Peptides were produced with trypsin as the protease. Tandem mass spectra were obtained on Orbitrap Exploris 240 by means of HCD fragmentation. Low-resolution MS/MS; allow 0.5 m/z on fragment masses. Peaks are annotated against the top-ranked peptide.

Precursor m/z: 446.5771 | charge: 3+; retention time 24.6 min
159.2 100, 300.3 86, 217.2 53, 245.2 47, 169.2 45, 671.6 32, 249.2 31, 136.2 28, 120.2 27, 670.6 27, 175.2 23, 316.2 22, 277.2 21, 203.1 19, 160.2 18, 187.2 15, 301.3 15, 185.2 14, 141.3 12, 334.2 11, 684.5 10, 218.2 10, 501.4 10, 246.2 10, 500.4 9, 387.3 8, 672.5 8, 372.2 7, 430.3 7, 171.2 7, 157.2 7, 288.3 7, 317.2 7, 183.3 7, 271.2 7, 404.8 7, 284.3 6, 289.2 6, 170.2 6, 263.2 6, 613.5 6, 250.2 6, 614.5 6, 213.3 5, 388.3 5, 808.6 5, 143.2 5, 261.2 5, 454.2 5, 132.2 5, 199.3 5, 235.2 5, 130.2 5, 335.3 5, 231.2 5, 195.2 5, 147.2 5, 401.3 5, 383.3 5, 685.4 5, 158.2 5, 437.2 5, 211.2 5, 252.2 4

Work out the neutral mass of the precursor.
Using (m/z − 1.00728) × 3, the mass is 1336.709 Da.

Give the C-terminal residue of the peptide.
R (arginine).

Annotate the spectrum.
y1 175.2, y2 288.3, y3 387.3, y4 500.4, y5 613.5, y6 670.6, b2 187.2, y1-H2O 157.2, y2-NH3 271.2, b2-H2O 169.2, a2 159.2

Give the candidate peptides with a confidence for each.
SVDDNHGLLVIR
Confidence in the match: 99%

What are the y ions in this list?
y1, y2, y3, y4, y5 and y6.

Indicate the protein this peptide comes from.
Basement membrane-specific heparan sulfate proteoglycan core protein isoform X32 (LOC409722, A0A7M7MMJ1), residues 2339 to 2350.